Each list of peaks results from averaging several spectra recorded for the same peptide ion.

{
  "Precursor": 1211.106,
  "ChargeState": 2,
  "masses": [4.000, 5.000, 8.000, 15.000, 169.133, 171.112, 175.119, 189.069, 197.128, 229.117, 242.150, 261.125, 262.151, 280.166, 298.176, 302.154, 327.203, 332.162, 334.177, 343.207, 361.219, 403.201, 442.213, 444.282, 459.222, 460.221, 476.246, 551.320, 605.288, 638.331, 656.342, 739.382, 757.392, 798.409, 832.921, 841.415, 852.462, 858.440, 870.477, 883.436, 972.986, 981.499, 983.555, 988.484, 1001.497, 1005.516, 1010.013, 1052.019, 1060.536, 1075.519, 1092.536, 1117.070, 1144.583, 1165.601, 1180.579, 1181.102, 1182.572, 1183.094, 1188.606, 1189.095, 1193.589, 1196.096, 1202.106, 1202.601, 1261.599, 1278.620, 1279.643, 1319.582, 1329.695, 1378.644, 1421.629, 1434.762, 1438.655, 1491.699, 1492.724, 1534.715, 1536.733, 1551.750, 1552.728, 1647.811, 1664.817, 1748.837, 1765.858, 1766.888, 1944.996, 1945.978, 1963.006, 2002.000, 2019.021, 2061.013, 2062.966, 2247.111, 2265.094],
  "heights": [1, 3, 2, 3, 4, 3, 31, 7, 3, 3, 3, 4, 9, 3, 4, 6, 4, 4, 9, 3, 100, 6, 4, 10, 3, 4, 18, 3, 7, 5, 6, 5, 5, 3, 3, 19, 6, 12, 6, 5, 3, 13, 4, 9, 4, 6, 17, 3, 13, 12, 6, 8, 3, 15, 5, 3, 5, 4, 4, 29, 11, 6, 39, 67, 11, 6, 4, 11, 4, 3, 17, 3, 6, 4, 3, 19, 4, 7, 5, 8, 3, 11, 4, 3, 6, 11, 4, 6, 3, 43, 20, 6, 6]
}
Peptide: GMLTGPVTILC[+57.0215]WSFPREDVSR (99%)
Molecular formula: C107H169N29O31S2
Theoretical neutral mass: 2420.1981 Da
Share of listed intensity explained: 77%
Bond coverage: 17 of 20
Protein match: 5-methyltetrahydropteroyltriglutamate--homocysteine methyltransferase (metE, P25665)
Organism: Escherichia coli
Fragment ions:
175.12 → y1+ +R
262.15 → y2+ +S
361.22 → y3+ +V
476.25 → y4+ +D
605.29 → y5+ +E
858.44 → y7+ +PR
1005.52 → y8+ +F
1092.54 → y9+ +S
1278.62 → y10+ +W
1438.66 → y11+ +C[+57.0215]
1551.75 → y12+ +L
1664.82 → y13+ +I
832.92 → y13++
1765.86 → y14+ +T
883.44 → y14++
981.50 → y16++ +PV
2019.02 → y17+ +G
1010.01 → y17++
1060.54 → y18++ +T
1117.07 → y19++ +L
189.07 → b2+ +GM
302.15 → b3+ +L
403.20 → b4+ +T
460.22 → b5+ +G
656.34 → b7+ +PV
757.39 → b8+ +T
870.48 → b9+ +I
983.56 → b10+ +L
1945.98 → b17+
2061.01 → b18+ +D
2247.11 → b20+ +VS
343.21 → y3-H2O+
459.22 → y4-NH3+
841.42 → y7-NH3+
988.48 → y8-NH3+
1075.52 → y9-NH3+
1261.60 → y10-NH3+
1421.63 → y11-NH3+
1534.72 → y12-NH3+
1647.81 → y13-NH3+
1748.84 → y14-NH3+
1945.00 → y16-NH3+
972.99 → y16-NH3++
2002.00 → y17-NH3+
1001.50 → y17-NH3++
1052.02 → y18-NH3++
442.21 → b5-H2O+
638.33 → b7-H2O+
739.38 → b8-H2O+
852.46 → b9-H2O+
1202.11 → precursor-H2O++
1202.60 → precursor-NH3++
169.13 → internal PV-CO
197.13 → internal PV
280.17 → internal PVT-H2O
298.18 → internal PVT
332.16 → internal SFP
1279.64 → y10+ iso1
1552.73 → y12+ iso1
1766.89 → y14+ iso1

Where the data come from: Origin (species): Escherichia coli. Method used for fragmentation: HCD.